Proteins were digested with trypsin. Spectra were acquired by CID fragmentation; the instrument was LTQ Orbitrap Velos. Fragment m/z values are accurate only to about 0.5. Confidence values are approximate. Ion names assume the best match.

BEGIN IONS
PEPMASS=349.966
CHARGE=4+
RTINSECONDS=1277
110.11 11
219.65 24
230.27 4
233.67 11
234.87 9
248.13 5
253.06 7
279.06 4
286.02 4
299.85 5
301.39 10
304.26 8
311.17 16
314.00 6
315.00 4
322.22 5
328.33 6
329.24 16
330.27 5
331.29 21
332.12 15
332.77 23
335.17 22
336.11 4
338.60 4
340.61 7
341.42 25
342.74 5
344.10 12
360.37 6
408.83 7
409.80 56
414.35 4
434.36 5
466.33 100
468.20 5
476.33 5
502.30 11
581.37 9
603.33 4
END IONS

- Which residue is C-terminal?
  Arginine, written R.

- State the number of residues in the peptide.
  10 residues long.

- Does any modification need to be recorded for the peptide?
  Yes; a TMT 6/10/11-plex tag on the N-terminus.

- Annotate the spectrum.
  imm. H = 110.11, b2(2+) or y4(2+) = 233.67, a1 = 301.39, y2-18 = 304.26, y2 = 322.22, b1 = 329.24, y6(2+) = 360.37, y7(2+) = 409.80

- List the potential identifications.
  (tmt)-VHLVRPGSFR
Probability: 95%
Other candidates: n/a